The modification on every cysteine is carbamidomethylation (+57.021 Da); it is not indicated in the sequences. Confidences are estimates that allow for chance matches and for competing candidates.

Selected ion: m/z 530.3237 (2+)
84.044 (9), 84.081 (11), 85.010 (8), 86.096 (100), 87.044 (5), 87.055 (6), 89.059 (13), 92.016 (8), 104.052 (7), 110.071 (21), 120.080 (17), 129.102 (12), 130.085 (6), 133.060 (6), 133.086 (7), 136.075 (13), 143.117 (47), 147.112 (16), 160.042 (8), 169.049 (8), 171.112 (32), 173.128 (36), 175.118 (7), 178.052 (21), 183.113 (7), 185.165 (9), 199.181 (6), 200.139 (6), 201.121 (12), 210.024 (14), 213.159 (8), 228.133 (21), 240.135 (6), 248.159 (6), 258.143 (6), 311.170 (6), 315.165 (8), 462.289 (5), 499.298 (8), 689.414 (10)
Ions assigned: y1 +K at 147.112 | y2 +T at 248.159 | y4 +TL at 462.289 | y6 +NL at 689.414 | b2 +VA at 171.112 | b3 +S at 258.143 | y1-H2O at 129.102 | y1-NH3 at 130.085 | b3-H2O at 240.135 | a2 at 143.117 | int SI-CO at 173.128 | int SI-H2O at 183.113 | int IN-CO at 200.139 | int SI at 201.121 | int IN at 228.133 | int SIN at 315.165 | Imm-K-NH3 at 84.081 | Imm-L/I at 86.096 | Imm-N at 87.055
Interpretation: VASINLTLTK, very high
PTMs: none; Molecular formula: C47H86N12O15; Calculated monoisotopic mass: 1058.6336 Da; Mass error: -0.7 ppm; Share of listed intensity explained: 63%; Observed mass: 1058.633 Da; Cleavage: one end was not made by the enzyme; Order not shown by the fragments: V1-A2, N5-L6, T7-L8

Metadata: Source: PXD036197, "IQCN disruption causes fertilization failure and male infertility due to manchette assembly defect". Source species: Mus musculus. Conditions of this sample: strain: C57BL/6J; material: testis; time: 8 weeks of age; extract: calmodulin immunoprecipitation eluate. For digestion, trypsin was used. What were the spectra measured on? Q Exactive HF. Note that fragments of known charge are reported as if singly charged.